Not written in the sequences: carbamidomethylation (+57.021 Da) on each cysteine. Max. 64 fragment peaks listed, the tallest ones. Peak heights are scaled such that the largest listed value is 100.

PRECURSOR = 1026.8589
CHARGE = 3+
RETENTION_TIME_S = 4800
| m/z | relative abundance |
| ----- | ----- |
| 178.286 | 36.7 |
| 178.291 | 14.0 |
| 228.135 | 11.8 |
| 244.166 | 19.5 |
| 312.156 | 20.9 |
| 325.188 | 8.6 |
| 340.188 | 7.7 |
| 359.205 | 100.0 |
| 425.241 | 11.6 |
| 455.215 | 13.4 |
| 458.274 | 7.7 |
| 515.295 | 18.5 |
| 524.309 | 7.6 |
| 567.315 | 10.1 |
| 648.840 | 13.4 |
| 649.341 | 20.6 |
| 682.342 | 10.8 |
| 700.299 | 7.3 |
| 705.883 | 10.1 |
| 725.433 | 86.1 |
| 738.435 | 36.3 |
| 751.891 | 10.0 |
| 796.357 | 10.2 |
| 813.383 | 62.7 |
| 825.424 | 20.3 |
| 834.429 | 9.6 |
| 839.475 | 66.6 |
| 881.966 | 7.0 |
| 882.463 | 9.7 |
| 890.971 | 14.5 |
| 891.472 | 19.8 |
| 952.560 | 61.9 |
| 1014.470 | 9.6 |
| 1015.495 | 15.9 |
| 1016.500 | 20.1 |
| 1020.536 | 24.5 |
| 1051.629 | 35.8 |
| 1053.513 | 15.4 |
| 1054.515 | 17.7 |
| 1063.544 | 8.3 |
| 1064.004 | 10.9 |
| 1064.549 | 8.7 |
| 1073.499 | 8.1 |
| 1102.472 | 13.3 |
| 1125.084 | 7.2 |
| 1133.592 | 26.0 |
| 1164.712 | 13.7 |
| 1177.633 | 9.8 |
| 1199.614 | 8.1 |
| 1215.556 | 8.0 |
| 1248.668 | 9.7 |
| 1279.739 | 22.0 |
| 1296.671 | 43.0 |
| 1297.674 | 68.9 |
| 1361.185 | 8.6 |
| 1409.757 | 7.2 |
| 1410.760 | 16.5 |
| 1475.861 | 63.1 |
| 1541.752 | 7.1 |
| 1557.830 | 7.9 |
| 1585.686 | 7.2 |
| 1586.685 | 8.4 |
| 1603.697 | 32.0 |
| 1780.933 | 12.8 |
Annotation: -
Best match: no peptide assigned
Neutral mass: 3077.555 Da

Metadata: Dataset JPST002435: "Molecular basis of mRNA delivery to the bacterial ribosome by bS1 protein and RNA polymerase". In terms of species, the sample is from Escherichia coli. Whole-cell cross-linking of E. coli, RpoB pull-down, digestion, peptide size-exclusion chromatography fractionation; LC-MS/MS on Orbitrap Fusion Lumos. Experimental condition: fraction: peptide SEC fraction 5. Peptides were generated by digestion with trypsin. The instrument was Orbitrap Fusion Lumos, and the fragmentation method was HCD.